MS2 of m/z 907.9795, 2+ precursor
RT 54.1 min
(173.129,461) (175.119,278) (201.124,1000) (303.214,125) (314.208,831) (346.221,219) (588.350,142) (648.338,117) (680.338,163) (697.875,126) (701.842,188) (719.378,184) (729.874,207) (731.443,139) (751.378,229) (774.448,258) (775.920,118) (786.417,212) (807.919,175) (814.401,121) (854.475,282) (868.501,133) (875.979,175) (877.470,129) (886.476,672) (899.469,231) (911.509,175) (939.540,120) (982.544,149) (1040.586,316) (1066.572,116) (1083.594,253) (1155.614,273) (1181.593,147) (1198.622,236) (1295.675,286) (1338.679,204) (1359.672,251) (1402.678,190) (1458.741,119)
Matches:
  TVIVGM(ox)DTAHSVLEK(carb)R (confidence 0.85)
  anything else (confidence 0.15)
Precursor error: +4.9 ppm; Explained intensity: 61%; Backbone bonds with an ion: 11 of 15; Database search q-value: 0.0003; Neutral mass: 1813.944 Da; Residues the ladder does not order: T1-V2, G5-M6, S11-V12, L13-E14
Annotation:
(173.129,461)[a2] (175.119,278)[y1] (201.124,1000)[b2] (303.214,125)[unassigned] (314.208,831)[b3] (346.221,219)[y2] (588.350,142)[y4] (648.338,117)[unassigned] (680.338,163)[unassigned] (697.875,126)[unassigned] (701.842,188)[y12++] (719.378,184)[y13-CH4SO++] (729.874,207)[unassigned] (731.443,139)[unassigned] (751.378,229)[y13++] (774.448,258)[y6] (775.920,118)[y14-CH4SO++] (786.417,212)[unassigned] (807.919,175)[y14++] (814.401,121)[unassigned] (854.475,282)[unassigned] (868.501,133)[unassigned] (875.979,175)[parent-CH4SO++] (877.470,129)[unassigned] (886.476,672)[unassigned] (899.469,231)[parent-NH3++] (911.509,175)[y7] (939.540,120)[unassigned] (982.544,149)[y8] (1040.586,316)[unassigned] (1066.572,116)[y9-NH3] (1083.594,253)[y9] (1155.614,273)[unassigned] (1181.593,147)[y10-NH3] (1198.622,236)[y10] (1295.675,286)[unassigned] (1338.679,204)[y12-CH4SO] (1359.672,251)[unassigned] (1402.678,190)[y12] (1458.741,119)[unassigned]

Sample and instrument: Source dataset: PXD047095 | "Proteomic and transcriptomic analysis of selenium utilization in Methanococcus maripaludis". The sample is from Methanococcus maripaludis. The study asks which genes and proteins of the methanogenic archaeon Methanococcus maripaludis respond to selenium supply. Five replicate cultures grown with selenite (culture 0) were serially passaged eight times in selenium-free medium (cultures 1 to 8), and the proteome and transcriptome of selenium-adequate and selenium-depleted cells were compared. Selenium sources and putative transporter mutants were further tested with a reporter strain. Proteins were subjected to digestion with trypsin. Setup: Q Exactive, HCD.